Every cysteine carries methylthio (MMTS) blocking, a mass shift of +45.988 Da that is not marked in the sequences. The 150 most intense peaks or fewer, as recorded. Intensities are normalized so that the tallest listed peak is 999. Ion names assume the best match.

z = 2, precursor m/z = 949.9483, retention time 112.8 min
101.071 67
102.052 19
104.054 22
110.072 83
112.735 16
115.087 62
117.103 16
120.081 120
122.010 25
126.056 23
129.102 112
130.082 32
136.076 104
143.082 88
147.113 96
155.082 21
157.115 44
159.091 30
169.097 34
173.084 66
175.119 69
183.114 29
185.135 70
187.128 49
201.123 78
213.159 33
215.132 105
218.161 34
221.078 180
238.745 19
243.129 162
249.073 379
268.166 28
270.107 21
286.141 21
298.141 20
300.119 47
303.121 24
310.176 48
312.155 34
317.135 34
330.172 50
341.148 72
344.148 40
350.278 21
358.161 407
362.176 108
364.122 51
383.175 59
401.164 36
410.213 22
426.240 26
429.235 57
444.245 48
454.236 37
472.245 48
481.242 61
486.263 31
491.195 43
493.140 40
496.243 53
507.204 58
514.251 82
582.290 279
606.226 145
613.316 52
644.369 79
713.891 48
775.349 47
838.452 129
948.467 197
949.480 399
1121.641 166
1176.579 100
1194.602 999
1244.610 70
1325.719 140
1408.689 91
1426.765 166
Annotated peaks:
  147.113 y(1) +K
  310.176 y(2) +Y
  481.242 y(4) +GN
  582.290 y(5) +T
  1194.602 y(11)
  1408.689 y(13) +DV
  249.073 b(2) +CV
  491.195 b(4) +IE
  606.226 b(5) +D
  129.102 y(1)-H2O
  1176.579 y(11)-H2O
  344.148 b(3)-H2O
  122.010 a(1)
  221.078 a(2)
  300.119 internal-PSD
  312.155 internal-DVP
  358.161 internal-IED
  401.164 internal-PSDT
  429.235 internal-DTLV
  514.251 internal-PSDTL
  613.316 internal-PSDTLV
  136.076 imm(Y)
Peptide call: CVIEDVPSDTLVTGNYK (firm, 99%)
PTMs: only the fixed ones; Formula: C81H131N19O29S2; Calculated monoisotopic mass: 1897.8802 Da; Precursor error: +1.0 ppm; Cleavages seen: 8 of 16; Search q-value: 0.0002; Protein's organism: Gallus gallus; Precursor neutral mass: 1897.882 Da; Residues whose order the peaks leave open: C1-V2, I3-E4, P7-V12, G14-N15

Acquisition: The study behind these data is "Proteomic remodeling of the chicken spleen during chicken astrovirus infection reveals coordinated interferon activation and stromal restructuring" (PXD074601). The sample analysed here came from Gallus gallus. Recorded for this sample: strain: specific-pathogen-free White Leghorn; material: spleen; time: 4 days post-infection. The digesting enzyme was trypsin. Spectrometer: Q Exactive.